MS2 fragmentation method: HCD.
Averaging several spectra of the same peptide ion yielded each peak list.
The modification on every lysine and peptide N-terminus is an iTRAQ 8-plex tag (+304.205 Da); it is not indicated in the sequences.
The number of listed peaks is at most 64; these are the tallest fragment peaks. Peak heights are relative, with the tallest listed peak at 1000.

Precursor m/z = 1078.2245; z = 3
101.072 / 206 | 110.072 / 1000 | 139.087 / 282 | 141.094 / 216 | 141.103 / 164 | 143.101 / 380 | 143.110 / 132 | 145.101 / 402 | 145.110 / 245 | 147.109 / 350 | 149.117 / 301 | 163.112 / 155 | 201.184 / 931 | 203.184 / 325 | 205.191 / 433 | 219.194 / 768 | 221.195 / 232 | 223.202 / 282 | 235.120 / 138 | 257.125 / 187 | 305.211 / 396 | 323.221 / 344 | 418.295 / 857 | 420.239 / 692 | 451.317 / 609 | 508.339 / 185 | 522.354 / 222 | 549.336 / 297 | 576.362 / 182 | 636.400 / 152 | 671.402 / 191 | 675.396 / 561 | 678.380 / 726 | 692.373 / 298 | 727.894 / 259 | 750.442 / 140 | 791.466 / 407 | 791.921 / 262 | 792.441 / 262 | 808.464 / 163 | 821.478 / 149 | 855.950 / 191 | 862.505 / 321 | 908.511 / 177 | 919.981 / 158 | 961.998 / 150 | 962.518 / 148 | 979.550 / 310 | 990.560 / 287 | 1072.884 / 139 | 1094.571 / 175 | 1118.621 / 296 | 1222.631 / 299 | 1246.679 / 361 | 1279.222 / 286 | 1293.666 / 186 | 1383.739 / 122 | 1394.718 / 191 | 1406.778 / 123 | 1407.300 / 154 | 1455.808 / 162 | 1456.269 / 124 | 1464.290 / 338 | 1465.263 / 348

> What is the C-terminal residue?
K = lysine.

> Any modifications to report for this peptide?
No, there is none to report.

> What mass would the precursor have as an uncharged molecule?
Multiplying (m/z − 1.00728) by 3 gives a neutral mass of 3231.652 Da.

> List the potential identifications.
LMEIAQQQHAQQQTAGADASANNAK
Probability: 0.99

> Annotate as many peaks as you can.
immonium H = 110.072, b1 = 418.295, b3 = 678.380, y1 = 451.317, b4 = 791.466, tag ion = 305.211, b8 = 1246.679, b5 = 862.505, y7 = 979.550, y10 = 1222.631, b9^2+ = 692.373, b2 = 549.336, b7 = 1118.621, b6 = 990.560, b11^2+ = 791.921, b10^2+ = 727.894, y2 = 522.354, immonium Q = 101.072, b12^2+ = 855.950, y12 = 1394.718, QQ internal = 257.125, y11 = 1293.666, y6 = 908.511, y8 = 1094.571, b13^2+ = 919.981, y3 = 636.400, b14-NH3^2+ = 961.998, y5 = 821.478, y7-NH3 = 962.518, y4 = 750.442, b9 = 1383.739

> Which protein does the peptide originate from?
Chaperone protein DnaK (dnaK, P0A6Y8), residues 598 to 622.

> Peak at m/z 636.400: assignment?
For m/z 636.400, the assignment is y3: the last 3 residues (NAK), charge 1+.

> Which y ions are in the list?
y1, y2, y3, y4, y5, y6, y7, y8, y10, y11 and y12.

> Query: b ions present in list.
b1, b2, b3, b4, b5, b6, b7, b8, b9, b10, b11, b12 and b13.